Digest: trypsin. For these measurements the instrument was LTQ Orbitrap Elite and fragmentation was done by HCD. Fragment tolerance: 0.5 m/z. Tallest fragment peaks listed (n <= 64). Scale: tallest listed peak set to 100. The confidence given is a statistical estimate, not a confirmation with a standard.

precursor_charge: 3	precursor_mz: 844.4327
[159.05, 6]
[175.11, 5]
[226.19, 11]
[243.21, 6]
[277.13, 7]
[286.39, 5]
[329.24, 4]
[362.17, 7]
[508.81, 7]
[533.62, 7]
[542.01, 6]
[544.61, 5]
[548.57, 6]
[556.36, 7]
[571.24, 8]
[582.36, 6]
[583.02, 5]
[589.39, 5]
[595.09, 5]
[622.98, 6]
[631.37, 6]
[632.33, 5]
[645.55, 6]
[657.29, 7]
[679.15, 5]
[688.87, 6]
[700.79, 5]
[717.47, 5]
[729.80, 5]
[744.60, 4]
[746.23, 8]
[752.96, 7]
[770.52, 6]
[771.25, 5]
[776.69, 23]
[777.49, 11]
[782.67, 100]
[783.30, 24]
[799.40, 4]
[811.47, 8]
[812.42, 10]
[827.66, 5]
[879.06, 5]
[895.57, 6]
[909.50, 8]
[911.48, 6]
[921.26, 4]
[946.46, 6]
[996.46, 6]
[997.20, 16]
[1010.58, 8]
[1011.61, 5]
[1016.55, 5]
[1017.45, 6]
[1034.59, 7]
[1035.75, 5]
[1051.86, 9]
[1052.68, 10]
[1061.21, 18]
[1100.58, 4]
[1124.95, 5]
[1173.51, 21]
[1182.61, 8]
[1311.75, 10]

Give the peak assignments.
a2 = 159.05, y3 = 362.17, y6 = 631.37, y21-18(3+) or y21-17(3+) = 776.69, y21(3+) = 782.67, y16(2+) = 895.57, y8 = 909.50, y18(2+) = 996.46, y9 = 1010.58, y9 M+1 = 1011.61, y19-18(2+) or y19-17(2+) = 1051.86, y21(2+) = 1173.51, y11 = 1182.61, y12 = 1311.75

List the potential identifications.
{"VSPQQTTTYTLEATTYDGIVKSK": "near certain"}

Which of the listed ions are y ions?
y3, y6, y8, y9, y11, y12, y16, y18 and y21.